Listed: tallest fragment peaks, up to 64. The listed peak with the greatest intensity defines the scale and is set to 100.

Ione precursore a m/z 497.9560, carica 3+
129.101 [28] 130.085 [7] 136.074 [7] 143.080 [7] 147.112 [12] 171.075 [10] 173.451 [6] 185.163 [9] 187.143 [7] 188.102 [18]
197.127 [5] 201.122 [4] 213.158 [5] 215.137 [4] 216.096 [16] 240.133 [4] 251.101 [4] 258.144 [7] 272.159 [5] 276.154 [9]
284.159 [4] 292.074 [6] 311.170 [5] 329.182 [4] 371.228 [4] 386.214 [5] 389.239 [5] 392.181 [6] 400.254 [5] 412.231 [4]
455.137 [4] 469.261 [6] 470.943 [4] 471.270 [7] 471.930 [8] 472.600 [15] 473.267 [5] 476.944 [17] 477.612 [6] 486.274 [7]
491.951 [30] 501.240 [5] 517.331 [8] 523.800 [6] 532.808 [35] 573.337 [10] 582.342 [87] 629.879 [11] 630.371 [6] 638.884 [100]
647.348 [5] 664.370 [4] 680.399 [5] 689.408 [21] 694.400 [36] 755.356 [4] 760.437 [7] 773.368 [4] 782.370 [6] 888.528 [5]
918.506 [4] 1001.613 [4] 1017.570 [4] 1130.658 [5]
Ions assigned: 147.112 = y1+ +K | 276.154 = y2+ +E | 389.239 = y3+ +L | 517.331 = y4+ +K | 532.808 = y8++ | 582.342 = y9++ +V | 638.884 = y10++ +L | 689.408 = y11++ +T | 216.096 = b2+ +NT | 329.182 = b3+ +L | 129.101 = y1-H2O+ | 130.085 = y1-NH3+ | 258.144 = y2-H2O+ | 371.228 = y3-H2O+ | 523.800 = y8-H2O++ | 573.337 = y9-H2O++ | 629.879 = y10-H2O++ | 630.371 = y10-NH3++ | 680.399 = y11-H2O++ | 311.170 = b3-H2O+ | 664.370 = b11-H2O++ | 188.102 = a2+ | 491.951 = precursor-H2O+++ | 185.163 = internal LV-CO | 187.143 = internal TL-CO | 197.127 = internal TL-H2O | 213.158 = internal LV | 215.137 = internal TL | 136.074 = imm. Y
Top candidate: NTLVYRLDKLEK - 99%
Mass error: +0.3 ppm
Share of listed intensity explained: 66%

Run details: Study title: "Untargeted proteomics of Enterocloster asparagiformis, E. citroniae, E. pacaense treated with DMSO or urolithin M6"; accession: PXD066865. Anaerobic cultures treated 4 h with 50 µM urolithin M6 or DMSO; cells pelleted, PBS-washed, sonicated in Tris/NaCl lysis buffer with protease inhibitors; soluble proteins analysed by untargeted LC-MS/MS on an Orbitrap Fusion. The proteins had been digested by trypsin. Note that the instrument was Orbitrap Fusion.